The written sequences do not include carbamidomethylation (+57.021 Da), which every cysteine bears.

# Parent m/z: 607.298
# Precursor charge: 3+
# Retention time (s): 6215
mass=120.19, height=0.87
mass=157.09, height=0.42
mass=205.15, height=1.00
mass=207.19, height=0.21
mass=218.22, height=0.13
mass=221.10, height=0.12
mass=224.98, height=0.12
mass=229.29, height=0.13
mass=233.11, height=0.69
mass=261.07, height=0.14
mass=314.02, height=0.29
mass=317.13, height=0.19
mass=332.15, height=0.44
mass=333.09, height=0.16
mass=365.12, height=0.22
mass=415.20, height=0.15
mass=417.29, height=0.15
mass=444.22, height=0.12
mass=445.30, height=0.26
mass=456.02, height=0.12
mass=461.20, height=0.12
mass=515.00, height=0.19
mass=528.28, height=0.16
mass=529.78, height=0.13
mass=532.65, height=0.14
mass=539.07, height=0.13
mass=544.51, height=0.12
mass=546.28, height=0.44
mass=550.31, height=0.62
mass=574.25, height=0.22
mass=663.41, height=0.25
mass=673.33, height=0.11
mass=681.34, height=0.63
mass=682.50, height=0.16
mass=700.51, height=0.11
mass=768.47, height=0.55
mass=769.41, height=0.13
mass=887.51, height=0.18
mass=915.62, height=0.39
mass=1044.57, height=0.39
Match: TMVPSFLEFSMANFAK (confident)
Modified residues: none | Elemental formula: C84H126N18O23S2 | Calculated mass: 1818.8685 Da | Bonds covered: 10 of 15 | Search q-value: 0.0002 | From protein: Putative regulator for granule-associated proteins (phaR, Q9APJ1) | Protein's organism: Methylorubrum extorquens | Order taken from the database: T1-M2, P4-F6, A12-N13, A15-K16
Peaks accounted for: 218.22 -> y2+, 365.12 -> y3+, 550.31 -> y5+, 681.34 -> y6+, 768.47 -> y7+, 915.62 -> y8+, 1044.57 -> y9+, 233.11 -> b2+, 332.15 -> b3+, 663.41 -> b6+, 461.20 -> y4-H2O+, 314.02 -> b3-H2O+, 887.51 -> b8-H2O+, 444.22 -> b8-H2O++, 205.15 -> a2+, 120.19 -> Imm-F, 682.50 -> y6+ isotope, 769.41 -> y7+ isotope

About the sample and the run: The sample analysed here came from Methylorubrum extorquens PA1. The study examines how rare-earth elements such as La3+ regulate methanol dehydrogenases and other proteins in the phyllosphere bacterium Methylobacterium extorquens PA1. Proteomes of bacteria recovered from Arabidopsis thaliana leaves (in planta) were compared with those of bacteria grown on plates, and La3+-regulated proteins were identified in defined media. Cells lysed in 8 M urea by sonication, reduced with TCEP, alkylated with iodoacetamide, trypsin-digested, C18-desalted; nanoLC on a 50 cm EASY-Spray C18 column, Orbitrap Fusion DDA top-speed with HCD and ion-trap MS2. Enzyme used for proteolysis: trypsin. MS instrument: Orbitrap Fusion | fragmentation: HCD. The fragment scans are low resolution (about ±0.5 m/z).